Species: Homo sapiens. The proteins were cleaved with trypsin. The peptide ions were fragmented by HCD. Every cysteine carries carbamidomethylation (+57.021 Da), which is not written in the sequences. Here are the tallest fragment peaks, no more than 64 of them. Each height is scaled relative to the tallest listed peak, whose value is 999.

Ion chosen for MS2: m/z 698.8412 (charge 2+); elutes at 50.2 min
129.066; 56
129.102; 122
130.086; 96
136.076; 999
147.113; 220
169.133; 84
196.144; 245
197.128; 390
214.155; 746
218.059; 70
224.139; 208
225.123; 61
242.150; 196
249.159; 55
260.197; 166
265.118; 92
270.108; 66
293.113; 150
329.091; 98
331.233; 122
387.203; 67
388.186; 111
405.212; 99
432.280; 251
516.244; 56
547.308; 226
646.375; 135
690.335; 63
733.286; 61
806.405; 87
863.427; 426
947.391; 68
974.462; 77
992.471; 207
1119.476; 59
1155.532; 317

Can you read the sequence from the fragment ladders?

Precursor neutral mass is 1395.668 Da (m/z 698.8412, charge state 2+).

y ions, from the C-terminus, starting at water plus a proton (19.018):
y1 147.113: +128.095 = K
y2 260.197: +113.084 = L/I
y3 331.233: +71.036 = A
y4 432.280: +101.047 = T
y5 547.308: +115.028 = D
y6 646.375: +99.067 = V
y7 806.405: +160.030 = C(+57.02)
y8 863.427: +57.022 = G
y9 992.471: +129.044 = E
y10 1155.532: +163.061 = Y
Difference between MH+ and the last y ion: 241.14 = a gap, perhaps L/I + Q

Here is the b series, read from the N-terminus and starting from a proton (1.007):
b2 242.150: +241.143 = a gap, perhaps L/I + Q
b3 405.212: +163.062 = Y

That gives [gap 241.143]YEGCVDTALK; these steps do not settle the rest. Each L may be isoleucine.

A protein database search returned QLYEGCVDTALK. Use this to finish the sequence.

QL accounts for the 241.143 gap (calc. 241.143).
Whole peptide: calculated 1395.670 Da, measured 1395.668.

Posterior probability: 0.99
Annotated peaks: 147.113 (y1) | 260.197 (y2) | 331.233 (y3) | 432.280 (y4) | 547.308 (y5) | 646.375 (y6) | 806.405 (y7) | 863.427 (y8) | 992.471 (y9) | 1155.532 (y10) | 242.150 (b2) | 405.212 (b3) | 129.102 (y1-H2O) | 130.086 (y1-NH3) | 974.462 (y9-H2O) | 224.139 (b2-H2O) | 225.123 (b2-NH3) | 387.203 (b3-H2O) | 388.186 (b3-NH3) | 516.244 (b4-H2O) | 947.391 (b8-H2O) | 1119.476 (b10-H2O) | 214.155 (a2) | 218.059 (int. GC) | 265.118 (int. YE-CO) | 293.113 (int. YE) | 136.076 (imm(Y))